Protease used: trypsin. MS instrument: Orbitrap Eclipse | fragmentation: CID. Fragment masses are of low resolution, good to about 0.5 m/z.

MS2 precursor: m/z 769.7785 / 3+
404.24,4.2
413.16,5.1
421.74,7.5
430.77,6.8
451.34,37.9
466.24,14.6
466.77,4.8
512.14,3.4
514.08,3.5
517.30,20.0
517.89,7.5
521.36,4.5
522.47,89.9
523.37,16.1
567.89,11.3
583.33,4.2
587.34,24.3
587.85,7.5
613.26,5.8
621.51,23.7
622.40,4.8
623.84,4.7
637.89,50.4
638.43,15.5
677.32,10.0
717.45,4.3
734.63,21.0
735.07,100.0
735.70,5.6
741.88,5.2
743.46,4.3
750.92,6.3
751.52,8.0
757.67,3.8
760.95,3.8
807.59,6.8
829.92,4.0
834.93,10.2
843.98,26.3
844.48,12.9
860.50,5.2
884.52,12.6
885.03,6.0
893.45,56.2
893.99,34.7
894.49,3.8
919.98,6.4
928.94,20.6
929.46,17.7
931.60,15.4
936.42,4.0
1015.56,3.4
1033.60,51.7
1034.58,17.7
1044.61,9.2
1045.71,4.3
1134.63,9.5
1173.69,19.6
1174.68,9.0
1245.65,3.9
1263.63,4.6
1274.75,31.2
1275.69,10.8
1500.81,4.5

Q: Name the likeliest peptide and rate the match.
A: (tmtpro)-VNLGTAALETPEWVAK(tmtpro)
Posterior probability: 99%

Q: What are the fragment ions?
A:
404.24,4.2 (?)
413.16,5.1 (?)
421.74,7.5 (?)
430.77,6.8 (?)
451.34,37.9 (y1)
466.24,14.6 (?)
466.77,4.8 (?)
512.14,3.4 (?)
514.08,3.5 (?)
517.30,20.0 (y6^2)
517.89,7.5 (?)
521.36,4.5 (?)
522.47,89.9 (y2)
523.37,16.1 (y2 isotope)
567.89,11.3 (y7^2)
583.33,4.2 (?)
587.34,24.3 (b9^2)
587.85,7.5 (?)
613.26,5.8 (?)
621.51,23.7 (y3)
622.40,4.8 (y3 isotope)
623.84,4.7 (?)
637.89,50.4 (b10^2)
638.43,15.5 (?)
677.32,10.0 (b11-H2O^2)
717.45,4.3 (?)
734.63,21.0 (?)
735.07,100.0 (?)
735.70,5.6 (?)
741.88,5.2 (b12-H2O^2)
743.46,4.3 (?)
750.92,6.3 (?)
751.52,8.0 (?)
757.67,3.8 (?)
760.95,3.8 (?)
807.59,6.8 (y4)
829.92,4.0 (?)
834.93,10.2 (b13-H2O^2)
843.98,26.3 (b13^2)
844.48,12.9 (?)
860.50,5.2 (b6)
884.52,12.6 (b14-H2O^2)
885.03,6.0 (?)
893.45,56.2 (b14^2)
893.99,34.7 (?)
894.49,3.8 (?)
919.98,6.4 (b15-H2O^2)
928.94,20.6 (b15^2)
929.46,17.7 (?)
931.60,15.4 (b7)
936.42,4.0 (y5)
1015.56,3.4 (y6-H2O)
1033.60,51.7 (y6)
1034.58,17.7 (y6 isotope)
1044.61,9.2 (b8)
1045.71,4.3 (b8 isotope)
1134.63,9.5 (y7)
1173.69,19.6 (b9)
1174.68,9.0 (b9 isotope)
1245.65,3.9 (y8-H2O)
1263.63,4.6 (y8)
1274.75,31.2 (b10)
1275.69,10.8 (b10 isotope)
1500.81,4.5 (b12)

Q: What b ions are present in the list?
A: b6, b7, b8, b9, b10, b12, b13, b14 and b15.

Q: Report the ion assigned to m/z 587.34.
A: At m/z 587.34: b9^2, corresponding to the first 9 residues (VNLGTAALE), charge 2+.